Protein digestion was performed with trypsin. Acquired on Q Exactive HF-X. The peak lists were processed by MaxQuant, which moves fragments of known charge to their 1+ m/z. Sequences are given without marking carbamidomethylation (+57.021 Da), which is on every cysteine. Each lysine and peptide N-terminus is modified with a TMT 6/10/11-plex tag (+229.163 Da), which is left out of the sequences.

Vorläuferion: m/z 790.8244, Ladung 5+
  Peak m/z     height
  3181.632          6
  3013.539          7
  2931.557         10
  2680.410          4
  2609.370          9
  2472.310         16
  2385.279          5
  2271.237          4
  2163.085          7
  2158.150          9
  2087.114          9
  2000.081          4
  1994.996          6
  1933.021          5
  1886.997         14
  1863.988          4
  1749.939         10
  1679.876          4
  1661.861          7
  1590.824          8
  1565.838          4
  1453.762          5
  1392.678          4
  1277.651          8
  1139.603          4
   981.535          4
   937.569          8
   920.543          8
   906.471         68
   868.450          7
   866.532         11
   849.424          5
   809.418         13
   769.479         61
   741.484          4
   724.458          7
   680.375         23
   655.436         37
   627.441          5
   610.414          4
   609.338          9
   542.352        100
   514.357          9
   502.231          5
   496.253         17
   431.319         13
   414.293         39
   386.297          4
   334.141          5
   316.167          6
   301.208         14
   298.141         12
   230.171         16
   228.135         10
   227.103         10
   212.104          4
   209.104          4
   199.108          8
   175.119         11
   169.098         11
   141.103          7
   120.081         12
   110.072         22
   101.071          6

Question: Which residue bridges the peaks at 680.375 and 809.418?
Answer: The distance between the peaks is 129.043, which fits the residue mass of glutamate (E), 129.043.

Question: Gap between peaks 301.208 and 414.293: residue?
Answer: With a residue mass of 113.084, leucine or isoleucine (L/I) matches the gap of 113.085.

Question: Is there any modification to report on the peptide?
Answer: No, there is none to report.

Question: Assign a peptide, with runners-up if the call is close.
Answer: AIQINPAFADAHSNLASIHKDSGNIPEAIASYR, very high, 99%

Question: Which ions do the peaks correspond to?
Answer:
b3 542.35
y8 906.47
b5 769.48
b2 414.29
b4 655.44
y6 680.38
imm(H) 110.07
y4 496.25
y21 2472.31
cleaved tag 230.17
y15 1887.00
b1 301.21
y7 809.42
imm(F) 120.08
internal PEA 298.14
y1 175.12
internal PA 169.10
b6 866.53
b24 2931.56
internal PE 227.10
y14 1749.94
internal IN 228.14
y22 2609.37
y18 2158.15
y5 609.34
y17 2087.11
a3 514.36
b7 937.57
b7-NH3 920.54
y12 1277.65
internal PE-CO 199.11
internal PA-CO 141.10
y26 3013.54
b14-H2O 1661.86
imm(Q) 101.07
internal PAF 316.17
y28 3181.63
y20 2385.28
internal PAFAD 502.23
b17-H2O 1933.02
internal FAD 334.14
a4 627.44
y16 2000.08
a2 386.30
y19 2271.24
b14 1679.88
internal AH 209.10
a5 741.48
internal NP 212.10
b13 1565.84
y23 2680.41
b16 1863.99
y13 1392.68

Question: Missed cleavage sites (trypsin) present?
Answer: 1 skipped, after K20.

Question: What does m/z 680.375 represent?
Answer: m/z 680.375 represents y6, namely the last 6 residues (AIASYR), charge 1+.

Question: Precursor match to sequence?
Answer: Theory gives m/z 790.8243; the error is then +0.1 ppm.